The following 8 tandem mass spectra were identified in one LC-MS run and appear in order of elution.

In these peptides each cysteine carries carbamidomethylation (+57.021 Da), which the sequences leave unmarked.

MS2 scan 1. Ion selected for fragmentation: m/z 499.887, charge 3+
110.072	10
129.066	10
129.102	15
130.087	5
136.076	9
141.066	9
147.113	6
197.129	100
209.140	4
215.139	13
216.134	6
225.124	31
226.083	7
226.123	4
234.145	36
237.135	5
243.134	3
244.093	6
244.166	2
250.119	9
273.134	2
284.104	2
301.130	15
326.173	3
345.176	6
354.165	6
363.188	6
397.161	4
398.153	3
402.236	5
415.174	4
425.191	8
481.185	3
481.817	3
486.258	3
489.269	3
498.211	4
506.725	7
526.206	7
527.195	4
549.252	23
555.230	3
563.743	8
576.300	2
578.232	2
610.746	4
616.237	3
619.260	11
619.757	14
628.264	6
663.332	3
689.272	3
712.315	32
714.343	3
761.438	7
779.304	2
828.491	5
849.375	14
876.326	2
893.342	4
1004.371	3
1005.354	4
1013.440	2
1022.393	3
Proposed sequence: ELENYHYGEESK
Assignment confidence: very high
Matched peaks:
imm H: 110.072
y1-H2O+: 129.102
y1-NH3+: 130.087
imm Y: 136.076
y1+: 147.113
a2+: 215.139
y2-H2O+: 216.134
b2-H2O+: 225.124
int(EN-H2O): 226.083
y2+: 234.145
b2+: 243.134
int(EN): 244.093
int(YH-CO): 273.134
int(YH): 301.130
y3-H2O+: 345.176
b3-H2O+: 354.165
y3+: 363.188
int(NYH): 415.174
y7++: 425.191
y8-NH3++: 498.211
y8++: 506.725
y5+: 549.252
y9-NH3++: 555.230
y9++: 563.743
y10-H2O++: 619.260
y10-NH3++: 619.757
y10++: 628.264
y6+: 712.315
y7+: 849.375

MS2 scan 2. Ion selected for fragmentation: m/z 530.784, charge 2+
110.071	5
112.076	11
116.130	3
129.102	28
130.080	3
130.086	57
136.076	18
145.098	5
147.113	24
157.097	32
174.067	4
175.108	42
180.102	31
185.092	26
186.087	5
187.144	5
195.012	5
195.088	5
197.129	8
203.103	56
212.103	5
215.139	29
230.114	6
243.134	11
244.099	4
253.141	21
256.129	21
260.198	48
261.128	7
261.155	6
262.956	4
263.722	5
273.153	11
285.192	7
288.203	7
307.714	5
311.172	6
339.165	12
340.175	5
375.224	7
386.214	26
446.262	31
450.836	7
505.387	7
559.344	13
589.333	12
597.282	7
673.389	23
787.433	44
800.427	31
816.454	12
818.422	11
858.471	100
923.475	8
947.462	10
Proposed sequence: TTANNIAN(+0.98)LK
Assignment confidence: very high
Matched peaks:
y1-H2O+: 129.102
y1-NH3+: 130.086
y1+: 147.113
a2+: 175.108
b2-H2O+: 185.092
int(AN): 186.087
b2+: 203.103
b3-H2O+: 256.129
y2+: 260.198
y3+: 375.224
y4+: 446.262
y5+: 559.344
y6+: 673.389
y7+: 787.433
y8+: 858.471

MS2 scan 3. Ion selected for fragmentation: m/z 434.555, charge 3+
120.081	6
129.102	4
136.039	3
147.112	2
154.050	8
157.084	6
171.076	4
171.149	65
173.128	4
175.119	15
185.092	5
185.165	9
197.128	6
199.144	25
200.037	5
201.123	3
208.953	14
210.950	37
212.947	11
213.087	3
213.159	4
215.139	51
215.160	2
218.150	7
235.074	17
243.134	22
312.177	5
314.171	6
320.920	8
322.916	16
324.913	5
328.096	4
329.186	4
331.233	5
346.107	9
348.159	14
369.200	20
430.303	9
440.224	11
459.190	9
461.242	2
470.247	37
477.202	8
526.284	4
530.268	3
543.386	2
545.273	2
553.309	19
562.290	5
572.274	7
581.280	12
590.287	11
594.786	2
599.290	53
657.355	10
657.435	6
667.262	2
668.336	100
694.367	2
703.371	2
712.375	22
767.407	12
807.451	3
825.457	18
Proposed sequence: LESM(+15.99)LLETGHR
Assignment confidence: very high
Matched peaks:
y1+: 175.119
a2+: 215.139
b2+: 243.134
y2+: 312.177
int(SM(+15.99)L): 348.159
y3+: 369.200
b4-H2O+: 459.190
int(SM(+15.99)LL): 461.242
y4+: 470.247
b4+: 477.202
b5-CH4SO+: 526.284
y9++: 530.268
a5+: 562.290
b5-H2O+: 572.274
y5-H2O+: 581.280
b5+: 590.287
y10++: 594.786
y5+: 599.290
y6-H2O+: 694.367
b6+: 703.371
y6+: 712.375
y7-H2O+: 807.451
y7+: 825.457

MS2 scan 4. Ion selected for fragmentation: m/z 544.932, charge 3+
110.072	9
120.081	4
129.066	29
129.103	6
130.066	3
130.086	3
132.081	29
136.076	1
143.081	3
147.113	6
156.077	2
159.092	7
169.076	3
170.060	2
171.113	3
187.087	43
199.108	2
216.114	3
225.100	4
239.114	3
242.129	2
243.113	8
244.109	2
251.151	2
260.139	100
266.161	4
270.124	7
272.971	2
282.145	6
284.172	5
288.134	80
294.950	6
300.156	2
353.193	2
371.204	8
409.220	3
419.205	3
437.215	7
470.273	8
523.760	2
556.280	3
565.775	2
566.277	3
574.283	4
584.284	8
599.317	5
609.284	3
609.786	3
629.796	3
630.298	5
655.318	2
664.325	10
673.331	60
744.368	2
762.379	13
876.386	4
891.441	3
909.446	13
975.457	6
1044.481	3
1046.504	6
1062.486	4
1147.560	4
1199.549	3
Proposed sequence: TWPTTHFYEVSHK
Assignment confidence: very high
Matched peaks:
imm H: 110.072
imm F: 120.081
y1-H2O+: 129.103
y1-NH3+: 130.086
imm Y: 136.076
y1+: 147.113
imm W: 159.092
int(PT-CO): 171.113
int(PT): 199.108
int(SH): 225.100
int(TH): 239.114
a2+: 260.139
y2-H2O+: 266.161
b2-H2O+: 270.124
int(PTT-H2O): 282.145
y2+: 284.172
b2+: 288.134
int(PTT): 300.156
y3-H2O+: 353.193
y3+: 371.204
int(PTTH): 437.215
y4+: 470.273
y8++: 523.760
y9++: 574.283
int(PTTHF): 584.284
y5+: 599.317
y11-H2O++: 664.325
y11++: 673.331
y6-H2O+: 744.368
y6+: 762.379
y7-H2O+: 891.441
y7+: 909.446
y8+: 1046.504
y9+: 1147.560

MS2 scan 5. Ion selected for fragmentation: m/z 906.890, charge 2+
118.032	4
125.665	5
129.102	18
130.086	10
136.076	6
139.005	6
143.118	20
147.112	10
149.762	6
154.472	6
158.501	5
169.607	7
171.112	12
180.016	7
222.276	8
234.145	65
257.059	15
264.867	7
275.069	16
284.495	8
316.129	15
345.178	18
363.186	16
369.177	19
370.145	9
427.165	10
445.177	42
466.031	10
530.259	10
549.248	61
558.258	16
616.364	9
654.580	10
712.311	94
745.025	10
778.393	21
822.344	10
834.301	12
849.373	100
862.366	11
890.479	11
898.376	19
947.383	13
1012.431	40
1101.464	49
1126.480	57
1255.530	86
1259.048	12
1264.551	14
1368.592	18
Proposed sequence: (+42.01)-ICELENYHYGEESK
Assignment confidence: very high
Matched peaks:
y1-H2O+: 129.102
y1-NH3+: 130.086
imm Y: 136.076
y1+: 147.112
y2+: 234.145
b2+: 316.129
y3-H2O+: 345.178
y3+: 363.186
b3-H2O+: 427.165
b3+: 445.177
a4+: 530.259
y5+: 549.248
b4+: 558.258
y6+: 712.311
y7+: 849.373
precursor-NH3++: 898.376
b7-NH3+: 947.383
y8+: 1012.431
b8+: 1101.464
y9+: 1126.480
y10+: 1255.530
b9+: 1264.551
y11+: 1368.592

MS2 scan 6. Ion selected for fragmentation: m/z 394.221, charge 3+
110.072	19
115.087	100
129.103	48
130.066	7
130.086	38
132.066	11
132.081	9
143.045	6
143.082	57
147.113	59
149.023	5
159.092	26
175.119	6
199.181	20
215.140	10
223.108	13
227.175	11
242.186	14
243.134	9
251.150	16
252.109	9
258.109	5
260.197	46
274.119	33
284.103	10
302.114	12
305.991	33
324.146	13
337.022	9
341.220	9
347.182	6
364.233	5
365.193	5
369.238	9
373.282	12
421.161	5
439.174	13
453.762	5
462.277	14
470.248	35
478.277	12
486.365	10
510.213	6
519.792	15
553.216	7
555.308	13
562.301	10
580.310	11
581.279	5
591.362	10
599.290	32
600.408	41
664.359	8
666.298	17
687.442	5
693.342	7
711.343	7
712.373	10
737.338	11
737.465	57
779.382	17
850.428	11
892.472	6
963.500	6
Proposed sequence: AADWHNLILK
Assignment confidence: very high
Matched peaks:
imm H: 110.072
a2+: 115.087
y1-H2O+: 129.103
y1-NH3+: 130.086
b2+: 143.082
y1+: 147.113
imm W: 159.092
int(LI-CO): 199.181
int(LI): 227.175
y2-H2O+: 242.186
int(HN): 252.109
b3+: 258.109
y2+: 260.197
int(DW-CO): 274.119
int(DW): 302.114
int(WH): 324.146
int(NLI): 341.220
int(HNL): 365.193
y6++: 369.238
y3+: 373.282
int(DWH): 439.174
y7-NH3++: 453.762
y7++: 462.277
int(HNLI): 478.277
y4+: 486.365
int(ADWH): 510.213
y8++: 519.792
int(DWHN): 553.216
y9++: 555.308
y5+: 600.408
y6+: 737.465

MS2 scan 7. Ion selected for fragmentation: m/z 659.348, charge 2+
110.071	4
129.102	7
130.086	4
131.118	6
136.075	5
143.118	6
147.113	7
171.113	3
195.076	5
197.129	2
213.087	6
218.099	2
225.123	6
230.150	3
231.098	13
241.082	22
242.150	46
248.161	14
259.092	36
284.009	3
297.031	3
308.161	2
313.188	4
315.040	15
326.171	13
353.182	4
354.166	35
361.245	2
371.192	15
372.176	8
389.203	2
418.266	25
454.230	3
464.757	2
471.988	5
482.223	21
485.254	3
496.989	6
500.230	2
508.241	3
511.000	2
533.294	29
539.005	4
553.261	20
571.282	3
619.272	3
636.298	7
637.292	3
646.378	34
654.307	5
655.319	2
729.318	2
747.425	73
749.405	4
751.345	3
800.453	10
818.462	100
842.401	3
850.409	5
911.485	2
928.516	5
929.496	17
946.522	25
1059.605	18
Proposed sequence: EELQATLDGLTK
Assignment confidence: very high
Matched peaks:
y1-H2O+: 129.102
y1-NH3+: 130.086
int(GL-CO): 143.118
y1+: 147.113
int(GL): 171.113
y2-H2O+: 230.150
a2+: 231.098
b2-H2O+: 241.082
int(LQ): 242.150
y2+: 248.161
b2+: 259.092
int(LQA): 313.188
int(ELQ-H2O): 353.182
b3-H2O+: 354.166
y3+: 361.245
int(ELQ): 371.192
b3+: 372.176
y4+: 418.266
y9-H2O++: 464.757
b4-H2O+: 482.223
b4+: 500.230
y5+: 533.294
b5-H2O+: 553.261
y6+: 646.378
b6-H2O+: 654.307
y7+: 747.425
y8-H2O+: 800.453
y8+: 818.462
y9-H2O+: 928.516
y9-NH3+: 929.496
y9+: 946.522
y10+: 1059.605

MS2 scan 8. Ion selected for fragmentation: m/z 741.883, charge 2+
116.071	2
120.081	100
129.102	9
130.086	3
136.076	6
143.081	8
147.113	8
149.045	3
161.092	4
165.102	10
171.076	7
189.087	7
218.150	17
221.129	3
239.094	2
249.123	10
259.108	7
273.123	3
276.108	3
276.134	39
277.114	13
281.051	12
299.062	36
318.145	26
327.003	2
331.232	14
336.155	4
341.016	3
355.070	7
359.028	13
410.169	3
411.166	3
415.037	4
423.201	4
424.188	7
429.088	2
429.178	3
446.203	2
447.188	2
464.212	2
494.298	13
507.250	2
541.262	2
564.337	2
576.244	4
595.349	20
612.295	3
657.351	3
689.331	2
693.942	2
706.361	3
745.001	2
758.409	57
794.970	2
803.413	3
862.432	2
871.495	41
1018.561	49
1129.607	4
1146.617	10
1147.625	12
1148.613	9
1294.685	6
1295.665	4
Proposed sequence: STFQFLYTYIAK picked at isotope +1
Assignment confidence: high
Matched peaks:
imm F: 120.081
y1-H2O+: 129.102
y1-NH3+: 130.086
imm Y: 136.076
y1+: 147.113
a2+: 161.092
b2-H2O+: 171.076
b2+: 189.087
y2+: 218.150
int(TF-CO): 221.129
int(TF): 249.123
int(FQ): 276.134
b3-H2O+: 318.145
y3+: 331.232
b3+: 336.155
int(FQF): 423.201
b4-H2O+: 446.203
b4-NH3+: 447.188
b4+: 464.212
y4+: 494.298
y5+: 595.349
b6-H2O+: 706.361
y6+: 758.409
y7+: 871.495
y8+: 1018.561
y9+: 1146.617
y9+ isotope: 1147.625

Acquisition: This one is from Homo sapiens. Fragmentation method: HCD.